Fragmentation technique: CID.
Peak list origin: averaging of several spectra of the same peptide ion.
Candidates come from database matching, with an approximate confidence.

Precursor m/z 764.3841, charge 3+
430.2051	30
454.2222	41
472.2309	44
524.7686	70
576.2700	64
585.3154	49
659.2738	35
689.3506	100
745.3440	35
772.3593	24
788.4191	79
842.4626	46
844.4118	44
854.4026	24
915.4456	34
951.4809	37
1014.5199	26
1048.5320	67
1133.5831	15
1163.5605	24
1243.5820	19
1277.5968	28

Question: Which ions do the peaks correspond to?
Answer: 576.27 [y5], 689.35 [y6 +L], 788.42 [y7 +V], 951.48 [y8 +Y], 1048.53 [y9 +P], 524.77 [y9(2+)], 1163.56 [y10 +D], 1277.60 [y11 +N], 472.23 [b5], 585.32 [b6 +I], 745.34 [b7 +C[+57.0215]], 844.41 [b8 +V], 915.45 [b9 +A], 1014.52 [b10 +V], 1243.58 [b12 +ND], 454.22 [b5-H2O], 430.21 [internal-C[+57.0215]VAV]

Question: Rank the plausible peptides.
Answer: GIDSVIC[+57.0215]VAVNDPYVLDGWAK
How sure: 99%

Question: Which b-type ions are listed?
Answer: b5, b6, b7, b8, b9, b10 and b12.

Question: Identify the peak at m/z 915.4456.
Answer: The signal at m/z 915.4456 corresponds to b9, namely the first 9 residues (GIDSVICVA), charge 1+.